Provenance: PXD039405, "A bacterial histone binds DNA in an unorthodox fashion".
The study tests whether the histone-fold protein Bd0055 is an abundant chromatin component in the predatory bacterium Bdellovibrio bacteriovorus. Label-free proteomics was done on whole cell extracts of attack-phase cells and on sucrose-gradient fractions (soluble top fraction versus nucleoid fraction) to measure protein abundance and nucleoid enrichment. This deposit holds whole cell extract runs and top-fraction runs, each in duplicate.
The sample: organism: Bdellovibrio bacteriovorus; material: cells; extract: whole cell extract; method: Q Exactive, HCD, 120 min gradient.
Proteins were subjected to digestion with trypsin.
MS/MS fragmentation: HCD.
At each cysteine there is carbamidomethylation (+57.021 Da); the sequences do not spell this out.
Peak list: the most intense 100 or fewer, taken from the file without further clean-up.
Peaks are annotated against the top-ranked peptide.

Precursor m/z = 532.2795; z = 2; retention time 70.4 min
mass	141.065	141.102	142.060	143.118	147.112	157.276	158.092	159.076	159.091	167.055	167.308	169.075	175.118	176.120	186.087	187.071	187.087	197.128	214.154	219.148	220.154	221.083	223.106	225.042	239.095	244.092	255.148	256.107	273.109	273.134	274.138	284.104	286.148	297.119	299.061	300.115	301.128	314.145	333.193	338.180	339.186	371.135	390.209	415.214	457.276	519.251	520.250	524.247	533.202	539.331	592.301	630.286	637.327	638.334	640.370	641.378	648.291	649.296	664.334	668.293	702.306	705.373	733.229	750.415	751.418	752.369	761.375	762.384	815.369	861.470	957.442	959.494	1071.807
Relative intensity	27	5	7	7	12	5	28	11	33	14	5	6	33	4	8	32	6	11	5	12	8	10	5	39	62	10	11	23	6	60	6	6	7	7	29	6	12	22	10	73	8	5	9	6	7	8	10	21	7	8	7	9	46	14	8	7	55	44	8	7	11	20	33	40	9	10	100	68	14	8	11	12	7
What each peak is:
y1: 175.118
y2: 338.180
y4: 524.247
y5: 637.327
y6: 750.415
b2: 186.087
b3: 314.145
b3-NH3: 297.119
a2: 158.092
a3: 286.148
y1 isotope: 176.120
y2 isotope: 339.186
y5 isotope: 638.334
y6 isotope: 751.418
Best match: NAQLIADYR - 99%
Modifications: none; Molecular formula: C46H74N14O15; Theoretical neutral mass: 1062.5458 Da; Bond coverage: 6 of 8; Protein: DNA replication and repair protein RecF (recF, Q6MRR9); Position in protein: 145-153; Observed mass: 1062.544 Da; Residues the ladder does not order: N1-A2, A6-D7
Probably co-isolated: NWLEESQR (2+, m/z 531.25): b2 301.128, y3 390.209, y4 519.251, y5 648.291, y6 761.375